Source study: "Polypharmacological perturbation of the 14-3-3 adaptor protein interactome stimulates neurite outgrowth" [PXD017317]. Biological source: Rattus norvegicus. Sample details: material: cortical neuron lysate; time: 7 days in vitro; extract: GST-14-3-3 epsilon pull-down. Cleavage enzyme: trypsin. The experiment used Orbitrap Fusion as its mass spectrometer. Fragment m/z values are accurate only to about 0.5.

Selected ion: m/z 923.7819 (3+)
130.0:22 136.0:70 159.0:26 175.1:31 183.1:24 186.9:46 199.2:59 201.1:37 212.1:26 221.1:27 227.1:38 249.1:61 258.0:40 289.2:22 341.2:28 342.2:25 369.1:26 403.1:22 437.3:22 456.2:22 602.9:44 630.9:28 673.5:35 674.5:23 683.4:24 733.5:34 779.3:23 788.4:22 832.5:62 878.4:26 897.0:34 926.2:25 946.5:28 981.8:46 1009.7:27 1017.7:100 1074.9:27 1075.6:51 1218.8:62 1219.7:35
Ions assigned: y20++ (1017.7), immonium Y (136.0), y16++ (832.5), y24++ (1218.8), y19++ (981.8), y11++ (602.9), y6 (673.5), y17++ (897.0), y1 (175.1), y18++ (946.5), y21++ (1074.9), b2 (221.1), b9 (878.4), a8 (779.3), b4-H2O (403.1), y7 (788.4)
Possible sequences:
- YGISSLDAAVEGASEDMSVVDAASLRR (0.90)
Elemental formula: C115H189N33O44S; Intensity explained: 46%; Bonds covered: 12 of 26; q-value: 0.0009